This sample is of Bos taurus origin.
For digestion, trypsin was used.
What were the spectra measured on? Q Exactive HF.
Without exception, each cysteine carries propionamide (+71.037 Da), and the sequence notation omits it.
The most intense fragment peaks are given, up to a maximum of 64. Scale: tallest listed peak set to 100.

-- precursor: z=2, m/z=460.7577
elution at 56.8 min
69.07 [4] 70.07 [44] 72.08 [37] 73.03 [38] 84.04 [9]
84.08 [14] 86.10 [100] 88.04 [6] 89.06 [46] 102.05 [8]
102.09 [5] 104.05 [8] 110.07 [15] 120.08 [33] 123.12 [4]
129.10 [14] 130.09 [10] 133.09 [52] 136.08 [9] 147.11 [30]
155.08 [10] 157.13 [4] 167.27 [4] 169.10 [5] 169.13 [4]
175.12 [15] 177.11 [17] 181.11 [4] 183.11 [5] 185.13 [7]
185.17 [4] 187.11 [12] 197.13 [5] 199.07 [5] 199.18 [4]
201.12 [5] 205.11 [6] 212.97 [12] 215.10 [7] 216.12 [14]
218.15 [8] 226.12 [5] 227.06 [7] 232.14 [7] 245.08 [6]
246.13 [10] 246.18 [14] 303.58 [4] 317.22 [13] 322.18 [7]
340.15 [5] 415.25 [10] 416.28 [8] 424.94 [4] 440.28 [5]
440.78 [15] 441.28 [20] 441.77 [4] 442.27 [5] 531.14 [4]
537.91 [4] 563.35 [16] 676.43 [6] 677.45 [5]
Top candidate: EDIFVAVK (0.99)
PTMs: none
Chemical formula: C43H69N9O13
Precursor error: -0.7 ppm
Share of listed intensity explained: 40%
Cleavages seen: 6 of 7
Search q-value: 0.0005
Precursor neutral mass: 919.501 Da
Residues the ladder does not order: E1-D2
Labelled peaks:
V immonium	72.08
E-18 immonium	84.04
K-17 immonium	84.08
L/I immonium	86.10
D immonium	88.04
a1	102.05
F immonium	120.08
y1-18	129.10
y1-17	130.09
y1	147.11
b2-18	227.06
b2	245.08
y2	246.18
y3	317.22
b3-18	340.15
y4	416.28
y5	563.35
y6	676.43